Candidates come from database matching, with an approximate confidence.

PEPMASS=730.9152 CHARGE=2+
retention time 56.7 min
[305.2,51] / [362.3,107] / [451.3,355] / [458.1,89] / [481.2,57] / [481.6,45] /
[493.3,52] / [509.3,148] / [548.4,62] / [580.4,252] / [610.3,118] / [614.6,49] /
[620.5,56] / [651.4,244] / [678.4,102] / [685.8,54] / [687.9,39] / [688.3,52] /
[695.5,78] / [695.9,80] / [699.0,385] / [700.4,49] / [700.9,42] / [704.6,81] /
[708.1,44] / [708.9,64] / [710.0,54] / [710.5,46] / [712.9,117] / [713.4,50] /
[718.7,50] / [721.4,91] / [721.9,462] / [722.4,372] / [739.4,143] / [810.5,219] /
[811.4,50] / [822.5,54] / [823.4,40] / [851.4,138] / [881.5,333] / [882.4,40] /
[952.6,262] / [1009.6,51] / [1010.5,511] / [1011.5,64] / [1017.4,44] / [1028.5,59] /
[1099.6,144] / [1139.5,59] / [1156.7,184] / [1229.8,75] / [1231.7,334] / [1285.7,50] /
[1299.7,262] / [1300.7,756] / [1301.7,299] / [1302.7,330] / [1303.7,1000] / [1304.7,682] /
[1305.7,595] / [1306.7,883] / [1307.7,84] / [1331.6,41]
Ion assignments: 362.3 b1; 451.3 y1; 481.2 a2; 509.3 b2; 580.4 y2; 610.3 b3; 651.4 y3; 721.4 b4-H2O; 721.9 p-H2O++; 722.4 y4; 739.4 b4; 810.5 b5; 811.4 b5 M+1; 851.4 y5; 881.5 b6; 882.4 b6 M+1; 952.6 y6; 1010.5 b7; 1011.5 b7 M+1; 1099.6 y7
Match: (+304.21)-GFTEAAEK(+304.21) (almost certain, 99%)
Precursor mass error: -0.6 ppm
Bond coverage: 7 of 7
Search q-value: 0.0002
Protein match: Glucanase (KY5_2990c, A0A291Q8X3)
Species: Streptomyces formicae
Order not fixed by the main ion series: none

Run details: This one is from Streptomyces formicae. Recorded for this sample: material: whole-cell biomass; medium: SFM agar; time: 5 days growth. Peptides were produced with trypsin as the protease. Recorded with CID fragmentation (instrument: Orbitrap Eclipse). Fragments were measured at unit resolution, so match them within 0.5 m/z.